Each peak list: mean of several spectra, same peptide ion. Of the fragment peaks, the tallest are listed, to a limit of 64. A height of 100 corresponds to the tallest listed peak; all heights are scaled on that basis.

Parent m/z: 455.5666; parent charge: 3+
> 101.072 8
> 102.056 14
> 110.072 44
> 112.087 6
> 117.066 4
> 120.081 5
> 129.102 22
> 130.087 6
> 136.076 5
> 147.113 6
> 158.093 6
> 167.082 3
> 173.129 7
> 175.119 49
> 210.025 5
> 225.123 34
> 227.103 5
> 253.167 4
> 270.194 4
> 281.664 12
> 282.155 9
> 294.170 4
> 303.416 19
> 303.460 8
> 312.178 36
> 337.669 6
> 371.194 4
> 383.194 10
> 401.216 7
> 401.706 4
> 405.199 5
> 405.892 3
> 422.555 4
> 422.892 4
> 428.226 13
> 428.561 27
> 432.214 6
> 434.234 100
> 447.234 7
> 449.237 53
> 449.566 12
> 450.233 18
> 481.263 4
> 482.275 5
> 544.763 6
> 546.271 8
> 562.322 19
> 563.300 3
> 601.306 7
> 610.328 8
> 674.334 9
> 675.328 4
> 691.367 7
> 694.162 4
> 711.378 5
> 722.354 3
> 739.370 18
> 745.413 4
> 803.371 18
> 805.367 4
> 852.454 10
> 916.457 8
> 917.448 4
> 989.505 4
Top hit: LRM[Oxidation]EQELHHR
Reliability: 0.99
Modified residues: oxidation on M3; Calculated monoisotopic mass: 1363.6779 Da; Share of listed intensity explained: 71%; Cleavages seen: 7 of 9
Annotated peaks:
Imm-Q	101.072
Imm-E	102.056
Imm-H	110.072
Imm-R-NH3	112.087
y1-NH3+	158.093
y1+	175.119
y3++	225.123
b2-NH3+	253.167
b2+	270.194
y4++	281.664
y2-H2O+	294.170
y2+	312.178
b5++	337.669
int QEL	371.194
y6-NH3++	401.706
y3-NH3+	432.214
parent-CH4SO+++	434.234
y3+	449.237
parent-H2O+++	449.566
y3+ isotope	450.233
b4-CH4SO+	482.275
b4+	546.271
y4+	562.322
b5-CH4SO+	610.328
b5+	674.334
b5+ isotope	675.328
y5+	691.367
b6-CH4SO+	739.370
b6+	803.371
b7-CH4SO+	852.454
b7+	916.457
b7+ isotope	917.448
b8-CH4SO+	989.505

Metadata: The sample was sourced from Escherichia coli. Note that fragmentation was by HCD.